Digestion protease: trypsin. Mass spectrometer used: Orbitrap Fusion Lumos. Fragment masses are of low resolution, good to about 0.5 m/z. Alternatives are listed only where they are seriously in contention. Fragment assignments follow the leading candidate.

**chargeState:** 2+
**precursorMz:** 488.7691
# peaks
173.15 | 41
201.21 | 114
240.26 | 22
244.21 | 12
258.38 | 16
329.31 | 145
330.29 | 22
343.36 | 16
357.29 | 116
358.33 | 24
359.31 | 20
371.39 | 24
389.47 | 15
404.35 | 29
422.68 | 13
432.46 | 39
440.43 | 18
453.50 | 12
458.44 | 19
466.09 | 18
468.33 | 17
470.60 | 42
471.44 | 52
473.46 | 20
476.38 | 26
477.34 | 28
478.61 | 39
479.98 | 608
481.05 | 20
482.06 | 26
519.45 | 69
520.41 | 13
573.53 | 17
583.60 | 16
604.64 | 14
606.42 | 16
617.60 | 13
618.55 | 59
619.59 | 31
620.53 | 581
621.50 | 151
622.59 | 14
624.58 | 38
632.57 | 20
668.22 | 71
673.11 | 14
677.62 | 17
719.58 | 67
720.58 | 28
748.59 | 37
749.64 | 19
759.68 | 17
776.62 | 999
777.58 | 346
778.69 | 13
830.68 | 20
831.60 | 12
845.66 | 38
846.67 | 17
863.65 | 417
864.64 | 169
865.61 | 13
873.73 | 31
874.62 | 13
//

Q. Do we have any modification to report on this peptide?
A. No, nothing to report.

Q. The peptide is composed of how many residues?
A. 10 residues long.

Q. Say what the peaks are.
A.
| m/z | ion |
|---|---|
| 404.35 | y4 |
| 519.45 | y5 +D |
| 620.53 | y6 +T |
| 719.58 | y7 +V |
| 776.62 | y8 +G |
| 863.65 | y9 +S |
| 432.46 | y9(2+) |
| 201.21 | b2 +IS |
| 357.29 | b4 +GV |
| 830.68 | b9 |
| 845.66 | y9-H2O |
| 240.26 | b3-H2O |
| 329.31 | a4 |
| 479.98 | precursor-H2O(2+) |
| 358.33 | b4+i |
| 520.41 | y5+i |
| 621.50 | y6+i |
| 720.58 | y7+i |
| 777.58 | y8+i |
| 831.60 | b9+i |
| 864.64 | y9+i |

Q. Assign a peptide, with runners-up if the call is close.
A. ISGVTDSVAK, 99%